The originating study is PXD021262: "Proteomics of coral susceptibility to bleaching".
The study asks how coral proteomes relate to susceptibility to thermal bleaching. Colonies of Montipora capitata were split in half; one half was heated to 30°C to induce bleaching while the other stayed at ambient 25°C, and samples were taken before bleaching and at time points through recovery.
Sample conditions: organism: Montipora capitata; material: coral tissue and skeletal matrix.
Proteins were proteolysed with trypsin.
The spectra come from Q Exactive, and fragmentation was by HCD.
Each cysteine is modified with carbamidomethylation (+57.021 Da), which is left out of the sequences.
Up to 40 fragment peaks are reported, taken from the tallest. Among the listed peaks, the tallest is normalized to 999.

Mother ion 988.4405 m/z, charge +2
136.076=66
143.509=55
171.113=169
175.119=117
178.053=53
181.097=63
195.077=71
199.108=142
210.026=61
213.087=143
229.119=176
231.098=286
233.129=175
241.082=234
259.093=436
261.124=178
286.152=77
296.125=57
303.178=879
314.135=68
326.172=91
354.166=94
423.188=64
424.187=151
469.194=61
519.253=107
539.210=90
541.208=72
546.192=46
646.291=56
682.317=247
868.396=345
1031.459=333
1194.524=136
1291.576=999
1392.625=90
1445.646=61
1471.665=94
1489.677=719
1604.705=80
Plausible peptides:
  EEIDPTPYYWYTDQR	0.99
Modified residues: none; Formula: C91H122N20O30; Theoretical neutral mass: 1974.8636 Da; Precursor error: +1.5 ppm; Intensity explained: 92%
Matched peaks:
136.076=66 Imm-Y
143.509=55 n/a
171.113=169 int. PT-CO
175.119=117 y_1
178.053=53 n/a
181.097=63 int. PT-H2O
195.077=71 n/a
199.108=142 int. PT
210.026=61 n/a
213.087=143 int. DP
229.119=176 int. ID
231.098=286 a_2
233.129=175 int. PY-CO
241.082=234 b_2-H2O
259.093=436 b_2
261.124=178 int. PY
286.152=77 y_2-NH3
296.125=57 int. DPT-H2O
303.178=879 y_2
314.135=68 int. DPT
326.172=91 int. IDP
354.166=94 b_3-H2O
423.188=64 n/a
424.187=151 int. PYY
469.194=61 b_4-H2O
519.253=107 y_4
539.210=90 n/a
541.208=72 n/a
546.192=46 n/a
646.291=56 y_9(2+)
682.317=247 y_5
868.396=345 y_6
1031.459=333 y_7
1194.524=136 y_8
1291.576=999 y_9
1392.625=90 y_10
1445.646=61 n/a
1471.665=94 y_11-H2O
1489.677=719 y_11
1604.705=80 y_12